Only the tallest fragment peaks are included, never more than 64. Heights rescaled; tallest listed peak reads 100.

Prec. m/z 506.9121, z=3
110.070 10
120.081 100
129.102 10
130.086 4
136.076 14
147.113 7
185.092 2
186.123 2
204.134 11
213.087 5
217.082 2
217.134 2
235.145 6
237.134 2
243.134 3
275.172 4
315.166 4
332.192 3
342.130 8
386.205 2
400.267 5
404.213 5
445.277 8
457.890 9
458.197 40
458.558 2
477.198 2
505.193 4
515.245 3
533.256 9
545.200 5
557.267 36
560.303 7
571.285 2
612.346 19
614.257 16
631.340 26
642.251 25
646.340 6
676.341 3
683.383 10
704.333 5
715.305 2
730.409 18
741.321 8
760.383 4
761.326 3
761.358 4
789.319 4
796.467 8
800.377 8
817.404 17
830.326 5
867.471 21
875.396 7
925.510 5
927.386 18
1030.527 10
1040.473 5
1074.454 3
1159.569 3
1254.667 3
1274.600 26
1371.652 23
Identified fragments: 120.081 -> immonium F; 631.340 -> y6; 1274.600 -> y11; 642.251 -> int(PDEYH); 1371.652 -> y12; 867.471 -> y8; 730.409 -> y7; 136.076 -> immonium Y; 204.134 -> y2; 110.070 -> immonium H; 1030.527 -> y9; 129.102 -> y1-18; 457.890 -> y12^3; 741.321 -> int(PDEYHV); 342.130 -> int(PDE); 445.277 -> y4; 147.113 -> y1; 560.303 -> y5; 545.200 -> int(DEYH); 213.087 -> int(PD); 315.166 -> y3-17; 789.319 -> b6; 505.193 -> int(PDEY); 130.086 -> y1-17; 761.326 -> a6; 332.192 -> y3; 1159.569 -> y10; 1074.454 -> b9; 186.123 -> y2-18; 185.092 -> int(PD-28); 217.134 -> a2; 237.134 -> int(HV); 571.285 -> y10-18^2
Rank 1: FPDEYHVADLQGK (confidence 0.99)
Molecular formula: C69H99N17O22
Precursor mass error: -0.4 ppm
Matched intensity: 60%
Backbone bonds with an ion: 12 of 12
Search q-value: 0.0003
Order not fixed by the main ion series: none
Apparently also in the isolation window: VYTDLELAPDKPR (3+), giving 400.267 -> y3; 612.346 -> y5; 683.383 -> y6; 796.467 -> y7; 925.510 -> y8; 1254.667 -> y11

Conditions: Protease for the digest: trypsin. Instrument: Orbitrap Exploris 480.